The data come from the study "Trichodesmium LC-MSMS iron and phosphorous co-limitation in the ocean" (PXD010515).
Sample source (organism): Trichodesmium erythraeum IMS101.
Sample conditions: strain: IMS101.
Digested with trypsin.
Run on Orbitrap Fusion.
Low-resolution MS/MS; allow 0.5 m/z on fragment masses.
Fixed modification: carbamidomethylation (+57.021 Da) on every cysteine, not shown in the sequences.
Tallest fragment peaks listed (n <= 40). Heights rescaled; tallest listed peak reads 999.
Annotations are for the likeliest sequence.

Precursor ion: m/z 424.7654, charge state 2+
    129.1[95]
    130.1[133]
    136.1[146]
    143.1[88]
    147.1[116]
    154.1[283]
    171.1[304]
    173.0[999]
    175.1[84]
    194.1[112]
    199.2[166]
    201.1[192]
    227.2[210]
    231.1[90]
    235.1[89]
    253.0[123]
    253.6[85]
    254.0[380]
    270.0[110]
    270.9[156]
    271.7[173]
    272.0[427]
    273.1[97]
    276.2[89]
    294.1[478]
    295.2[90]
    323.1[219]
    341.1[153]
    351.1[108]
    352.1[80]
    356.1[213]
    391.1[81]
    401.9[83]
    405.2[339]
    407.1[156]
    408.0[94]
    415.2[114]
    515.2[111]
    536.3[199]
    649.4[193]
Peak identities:
- 147.1: y1 +K
- 294.1: y2 +F
- 351.1: y3 +G
- 227.2: b2 +LL
- 129.1: y1-H2O
- 130.1: y1-NH3
- 276.2: y2-H2O
- 199.2: a2
Putative IDs:
#1 LLLSAGFK, probability 55%
Observed mass: 847.516 Da